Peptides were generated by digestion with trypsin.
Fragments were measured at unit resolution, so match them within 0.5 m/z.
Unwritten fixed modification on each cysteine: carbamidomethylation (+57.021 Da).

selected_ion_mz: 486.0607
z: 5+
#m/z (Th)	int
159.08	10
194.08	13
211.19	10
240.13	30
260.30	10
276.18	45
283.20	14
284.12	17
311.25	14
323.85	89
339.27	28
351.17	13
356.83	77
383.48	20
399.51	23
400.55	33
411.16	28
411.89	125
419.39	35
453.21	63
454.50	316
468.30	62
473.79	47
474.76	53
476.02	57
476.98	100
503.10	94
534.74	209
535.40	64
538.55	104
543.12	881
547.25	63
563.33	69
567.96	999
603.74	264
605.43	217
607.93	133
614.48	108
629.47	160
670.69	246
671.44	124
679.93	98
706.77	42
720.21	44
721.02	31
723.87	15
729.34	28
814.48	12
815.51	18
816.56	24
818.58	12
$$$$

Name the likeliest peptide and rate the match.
{"GTVCSLGSHDGVGMVFGK[Label:13C(6)15N(2)]PIAGK[Label:13C(6)15N(2)]K[Label:13C(6)15N(2)]": "almost certain, 99%"}

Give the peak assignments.
| m/z | ion |
|---|---|
| 603.74 | y18+++ |
| 605.43 | b13-H2O++ |
| 534.74 | y10++ |
| 629.47 | y6 |
| 411.89 | y8++ |
| 614.48 | b13++ |
| 679.93 | b14++ |
| 419.39 | y4 |
| 240.13 | b3-H2O |
| 729.34 | b15++ |

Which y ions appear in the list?
y4, y6, y8, y10 and y18.

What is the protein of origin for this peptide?
Type II NADH:quinone oxidoreductase (SAV0941, Q99VE0), residues 351 to 374.